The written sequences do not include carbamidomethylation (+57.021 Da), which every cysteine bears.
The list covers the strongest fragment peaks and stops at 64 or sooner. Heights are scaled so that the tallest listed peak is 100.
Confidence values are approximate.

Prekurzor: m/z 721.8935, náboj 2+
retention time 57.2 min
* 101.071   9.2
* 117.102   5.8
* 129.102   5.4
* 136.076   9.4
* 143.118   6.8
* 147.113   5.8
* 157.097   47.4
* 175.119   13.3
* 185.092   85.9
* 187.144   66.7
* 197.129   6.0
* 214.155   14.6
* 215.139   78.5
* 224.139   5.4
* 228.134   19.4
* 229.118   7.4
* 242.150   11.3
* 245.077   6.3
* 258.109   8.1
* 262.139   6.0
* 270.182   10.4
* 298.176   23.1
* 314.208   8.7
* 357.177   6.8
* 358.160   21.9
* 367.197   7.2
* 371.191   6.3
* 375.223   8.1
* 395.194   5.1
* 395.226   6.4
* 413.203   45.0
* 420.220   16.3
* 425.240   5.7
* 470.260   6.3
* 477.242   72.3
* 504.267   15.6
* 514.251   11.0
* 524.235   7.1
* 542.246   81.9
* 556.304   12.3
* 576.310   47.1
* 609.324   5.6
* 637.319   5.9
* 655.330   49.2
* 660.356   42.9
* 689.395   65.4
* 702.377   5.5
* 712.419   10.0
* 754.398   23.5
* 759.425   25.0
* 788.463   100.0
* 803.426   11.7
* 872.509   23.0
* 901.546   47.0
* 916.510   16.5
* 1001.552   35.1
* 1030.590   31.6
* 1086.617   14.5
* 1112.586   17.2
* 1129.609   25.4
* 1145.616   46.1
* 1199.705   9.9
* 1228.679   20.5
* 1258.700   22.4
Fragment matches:
a2 157.097
y1 175.119
b2 185.092
internal LD 229.118
internal DE 245.077
a3 270.182
b3 298.176
internal LDE 358.160
b4-18 395.194
b4 413.203
y4 420.220
y5 477.242
a5 514.251
b5-18 524.235
b5 542.246
y6 576.310
b6-18 637.319
b6 655.330
y7 689.395
b7 754.398
y8 788.463
y9 901.546
y10 1030.590
y11 1145.616
y12 1258.700
Potential peptides:
1) [Delta:H(2)C(2)]-SALDEIVLVGGSTR (80%)

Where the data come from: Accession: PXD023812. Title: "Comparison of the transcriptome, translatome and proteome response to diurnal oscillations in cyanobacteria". Biological source: Synechocystis sp. PCC 6803 substr. GT-I. The sample: strain: PCC 6803 substrain GT-I; material: cells; medium: BG-11; setting: turbidostat photobioreactor, artificial day-night light regime, 7% CO2. Proteolytic enzyme: trypsin. Fragmentation was carried out by HCD, with Q Exactive HF as the instrument.